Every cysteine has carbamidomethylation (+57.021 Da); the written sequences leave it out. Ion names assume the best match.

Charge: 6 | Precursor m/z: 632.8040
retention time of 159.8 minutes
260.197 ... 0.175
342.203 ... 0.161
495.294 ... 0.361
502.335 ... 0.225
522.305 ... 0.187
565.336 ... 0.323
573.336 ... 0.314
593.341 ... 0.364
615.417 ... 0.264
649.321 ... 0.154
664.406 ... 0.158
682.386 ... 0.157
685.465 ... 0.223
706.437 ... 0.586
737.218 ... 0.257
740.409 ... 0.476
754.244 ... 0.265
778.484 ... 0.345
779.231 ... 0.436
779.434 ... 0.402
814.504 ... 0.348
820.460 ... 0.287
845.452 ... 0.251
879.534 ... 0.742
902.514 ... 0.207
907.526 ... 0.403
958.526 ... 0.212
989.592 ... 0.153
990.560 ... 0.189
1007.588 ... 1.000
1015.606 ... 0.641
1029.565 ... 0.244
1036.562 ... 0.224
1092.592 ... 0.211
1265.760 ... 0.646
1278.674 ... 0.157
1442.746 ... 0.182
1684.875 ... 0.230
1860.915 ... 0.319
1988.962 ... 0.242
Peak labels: 260.197 [y2]; 565.336 [y5]; 664.406 [y6]; 779.434 [y7]; 907.526 [y8]; 1036.562 [y9]; 1278.674 [y11]; 1684.875 [y14]
Possible sequences:
1. NADMHEDMQETAVHTAAAALDKYEIEKDVAAYIK (weak, 60%)
Measured neutral mass: 3790.780 Da

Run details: Derived from Schistosoma mansoni. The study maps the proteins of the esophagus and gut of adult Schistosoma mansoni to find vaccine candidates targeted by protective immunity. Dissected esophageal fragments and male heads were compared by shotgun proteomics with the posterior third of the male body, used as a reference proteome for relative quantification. Sample conditions: material: male head; time: adult, 45 days after mouse infection; sex: male. Proteolysis: trypsin.